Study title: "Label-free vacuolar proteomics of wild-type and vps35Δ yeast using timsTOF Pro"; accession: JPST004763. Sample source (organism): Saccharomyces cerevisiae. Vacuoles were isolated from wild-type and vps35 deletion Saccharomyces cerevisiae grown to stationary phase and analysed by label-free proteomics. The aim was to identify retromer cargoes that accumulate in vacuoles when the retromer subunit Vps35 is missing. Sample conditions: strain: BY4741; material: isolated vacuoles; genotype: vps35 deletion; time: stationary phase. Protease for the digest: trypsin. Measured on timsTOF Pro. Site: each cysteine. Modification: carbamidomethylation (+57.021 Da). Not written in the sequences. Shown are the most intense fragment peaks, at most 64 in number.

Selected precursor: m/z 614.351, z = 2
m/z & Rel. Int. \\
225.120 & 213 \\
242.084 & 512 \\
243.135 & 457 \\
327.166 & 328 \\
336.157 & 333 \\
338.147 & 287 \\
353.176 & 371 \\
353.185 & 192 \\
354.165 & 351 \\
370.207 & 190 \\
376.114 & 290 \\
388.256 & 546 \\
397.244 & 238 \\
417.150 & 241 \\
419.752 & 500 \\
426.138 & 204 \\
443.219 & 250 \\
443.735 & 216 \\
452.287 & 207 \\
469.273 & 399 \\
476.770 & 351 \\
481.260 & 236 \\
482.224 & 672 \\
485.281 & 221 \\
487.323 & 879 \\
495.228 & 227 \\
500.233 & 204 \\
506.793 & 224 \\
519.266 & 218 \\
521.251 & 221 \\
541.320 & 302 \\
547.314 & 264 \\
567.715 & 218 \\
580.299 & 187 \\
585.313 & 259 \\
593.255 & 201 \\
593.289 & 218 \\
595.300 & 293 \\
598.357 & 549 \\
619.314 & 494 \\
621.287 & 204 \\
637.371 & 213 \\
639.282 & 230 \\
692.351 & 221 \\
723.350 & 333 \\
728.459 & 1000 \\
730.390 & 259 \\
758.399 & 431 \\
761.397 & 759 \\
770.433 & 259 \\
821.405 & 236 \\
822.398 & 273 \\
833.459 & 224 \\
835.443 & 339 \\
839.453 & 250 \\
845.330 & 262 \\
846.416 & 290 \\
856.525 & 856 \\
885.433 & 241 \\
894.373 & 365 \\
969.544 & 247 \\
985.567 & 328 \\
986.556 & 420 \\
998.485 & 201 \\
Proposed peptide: ELEQIQVQLK, probability 99%
Modified residues: none
Calculated monoisotopic mass: 1226.6871 Da
Matched intensity: 31%
Cleavages seen: 5 of 9
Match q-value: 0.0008
From protein: Protein MLP2 (MLP2, P40457)
Position in protein: 880-889
Neutral mass: 1226.687 Da
Peak annotations: 388.256 y3; 487.323 y4; 728.459 y6; 856.525 y7; 985.567 y8; 243.135 b2; 500.233 b4; 598.357 y5-NH3; 541.320 y9-NH3 2+; 225.120 b2-H2O; 354.165 b3-H2O; 482.224 b4-H2O; 370.207 int. QIQ